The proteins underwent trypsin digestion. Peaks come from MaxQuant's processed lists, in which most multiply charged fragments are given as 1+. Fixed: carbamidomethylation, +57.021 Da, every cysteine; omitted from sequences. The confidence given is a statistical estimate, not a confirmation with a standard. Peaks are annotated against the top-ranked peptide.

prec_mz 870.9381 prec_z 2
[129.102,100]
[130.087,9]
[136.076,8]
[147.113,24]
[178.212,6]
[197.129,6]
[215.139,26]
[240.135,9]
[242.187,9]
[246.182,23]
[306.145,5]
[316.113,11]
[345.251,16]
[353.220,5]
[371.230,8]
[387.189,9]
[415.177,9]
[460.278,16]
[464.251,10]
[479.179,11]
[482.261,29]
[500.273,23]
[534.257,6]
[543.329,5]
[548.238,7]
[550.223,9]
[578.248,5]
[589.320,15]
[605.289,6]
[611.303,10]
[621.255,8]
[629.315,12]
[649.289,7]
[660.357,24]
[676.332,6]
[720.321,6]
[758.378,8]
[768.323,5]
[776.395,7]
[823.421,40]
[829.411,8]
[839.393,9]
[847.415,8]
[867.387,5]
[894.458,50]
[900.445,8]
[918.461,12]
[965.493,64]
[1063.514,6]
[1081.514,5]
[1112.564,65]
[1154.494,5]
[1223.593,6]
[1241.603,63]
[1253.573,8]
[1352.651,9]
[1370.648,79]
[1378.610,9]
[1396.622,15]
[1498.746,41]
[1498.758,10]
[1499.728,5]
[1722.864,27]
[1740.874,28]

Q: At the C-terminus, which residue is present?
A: K (lysine).

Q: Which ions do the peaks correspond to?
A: 147.113 y1 +K; 246.182 y2 +V; 345.251 y3 +V; 460.278 y4 +D; 589.320 y5 +E; 660.357 y6 +A; 823.421 y7 +Y; 894.458 y8 +A; 965.493 y9 +A; 1112.564 y10 +F; 1241.603 y11 +E; 1370.648 y12 +E; 1498.746 y13 +K; 371.230 b3 +ELK; 500.273 b4 +E; 629.315 b5 +E; 847.415 b7 +FA; 918.461 b8 +A; 1081.514 b9 +Y; 1396.622 b12 +AED; 129.102 y1-H2O; 130.087 y1-NH3; 1223.593 y11-H2O; 1352.651 y12-H2O; 353.220 b3-H2O; 482.261 b4-H2O; 611.303 b5-H2O; 758.378 b6-H2O; 829.411 b7-H2O; 900.445 b8-H2O; 1063.514 b9-H2O; 1378.610 b12-H2O; 215.139 a2; 1740.874 precursor; 242.187 internal LK; 306.145 internal AAY; 316.113 internal AED; 387.189 internal KEE; 479.179 internal YAED; 534.257 internal KEEF; 136.076 imm. Y

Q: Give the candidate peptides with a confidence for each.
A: ELKEEFAAYAEDVVK (secure)

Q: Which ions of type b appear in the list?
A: b3, b4, b5, b7, b8, b9 and b12.